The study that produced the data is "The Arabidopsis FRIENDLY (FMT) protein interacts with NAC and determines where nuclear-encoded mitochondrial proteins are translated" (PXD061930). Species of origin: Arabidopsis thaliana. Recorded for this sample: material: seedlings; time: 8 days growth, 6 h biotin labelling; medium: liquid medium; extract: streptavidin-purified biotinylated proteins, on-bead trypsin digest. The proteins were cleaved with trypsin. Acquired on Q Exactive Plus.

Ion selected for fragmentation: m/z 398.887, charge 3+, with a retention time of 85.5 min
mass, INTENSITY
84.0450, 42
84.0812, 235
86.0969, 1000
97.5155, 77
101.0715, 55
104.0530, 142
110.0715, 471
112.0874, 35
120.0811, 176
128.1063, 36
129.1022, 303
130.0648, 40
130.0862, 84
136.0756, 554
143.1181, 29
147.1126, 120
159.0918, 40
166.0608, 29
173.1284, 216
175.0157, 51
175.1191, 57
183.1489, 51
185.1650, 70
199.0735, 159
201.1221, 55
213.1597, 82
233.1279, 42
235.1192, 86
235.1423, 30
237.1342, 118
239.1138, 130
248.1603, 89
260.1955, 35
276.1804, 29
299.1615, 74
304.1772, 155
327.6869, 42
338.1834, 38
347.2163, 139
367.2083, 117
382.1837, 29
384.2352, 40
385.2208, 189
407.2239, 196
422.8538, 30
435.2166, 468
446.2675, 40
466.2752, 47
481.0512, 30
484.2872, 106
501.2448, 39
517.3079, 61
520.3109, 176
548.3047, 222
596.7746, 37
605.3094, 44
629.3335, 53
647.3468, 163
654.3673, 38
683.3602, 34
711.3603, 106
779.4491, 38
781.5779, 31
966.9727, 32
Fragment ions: 147.1126 y1 +K, 248.1603 y2 +T, 385.2208 y3 +H, 484.2872 y4 +V, 647.3468 y5 +Y, 304.1772 b2 +RF, 435.2166 b3 +M, 548.3047 b4 +I, 711.3603 b5 +Y, 129.1022 y1-H2O, 130.0862 y1-NH3, 367.2083 y3-H2O, 466.2752 y4-H2O, 629.3335 y5-H2O, 276.1804 a2, 407.2239 a3, 237.1342 internal-VH, 239.1138 internal-HT, 338.1834 internal-VHT, 501.2448 internal-YVHT, 84.0812 imm(K-NH3), 86.0969 imm(L/I), 104.0530 imm(M), 110.0715 imm(H), 112.0874 imm(R-NH3), 120.0811 imm(F), 136.0756 imm(Y)
Suggested sequence: RFMIYVHTK
Confidence: 99%
Modifications: none
Formula: C56H87N15O12S
Explained intensity: 71%
Bonds covered: 7 of 8
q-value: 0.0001